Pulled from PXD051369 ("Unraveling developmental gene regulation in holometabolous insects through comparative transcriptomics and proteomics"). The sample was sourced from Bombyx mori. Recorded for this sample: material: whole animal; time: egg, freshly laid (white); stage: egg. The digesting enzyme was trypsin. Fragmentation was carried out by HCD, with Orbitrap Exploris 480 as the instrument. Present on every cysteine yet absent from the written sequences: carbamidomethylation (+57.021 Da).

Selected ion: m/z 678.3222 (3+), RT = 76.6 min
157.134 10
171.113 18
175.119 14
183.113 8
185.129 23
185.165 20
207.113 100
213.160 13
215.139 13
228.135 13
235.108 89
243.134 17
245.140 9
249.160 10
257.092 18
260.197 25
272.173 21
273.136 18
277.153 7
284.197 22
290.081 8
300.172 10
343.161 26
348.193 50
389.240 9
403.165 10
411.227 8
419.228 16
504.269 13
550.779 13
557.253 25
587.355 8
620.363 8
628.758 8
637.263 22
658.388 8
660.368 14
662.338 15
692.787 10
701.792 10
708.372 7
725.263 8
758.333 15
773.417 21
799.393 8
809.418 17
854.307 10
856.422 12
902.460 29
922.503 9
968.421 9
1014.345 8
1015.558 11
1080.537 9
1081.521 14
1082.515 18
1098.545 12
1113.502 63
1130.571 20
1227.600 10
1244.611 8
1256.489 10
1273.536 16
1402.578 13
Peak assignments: 207.113: a(2) | 235.108: b(2) | 1113.502: y(10) | 348.193: b(3) | 557.253: y(10)²⁺ | 260.197: y(2) | 185.129: internal LA | 637.263: y(11)²⁺ | 284.197: internal LAV | 185.165: internal VI-CO | 171.113: internal AV | 243.134: internal IE | 419.228: b(4) | 1273.536: y(11) | 758.333: y(13)²⁺ | 662.338: y(6) | 1402.578: y(12) | 504.269: y(4) | 213.160: internal VI | 215.139: internal IE-CO | 856.422: y(8) | 403.165: internal IEC | 157.134: internal LA-CO | 249.160: internal YL-CO | 692.787: y(12)-H2O²⁺ | 701.792: y(12)²⁺ | 389.240: y(3) | 290.081: internal EC | 628.758: y(11)-NH3²⁺ | 799.393: y(7) | 277.153: internal YL
Peptide: AYLAVIECPCGHSAN[Deamidated]EIK (99%)
Modified residues: deamidation on N15 | Error: +2.6 ppm | Explained intensity: 62% | Neutral mass: 2031.945 Da | Stretches of unproven order: A1-Y2, P9-C10, S13-A14, I17-K18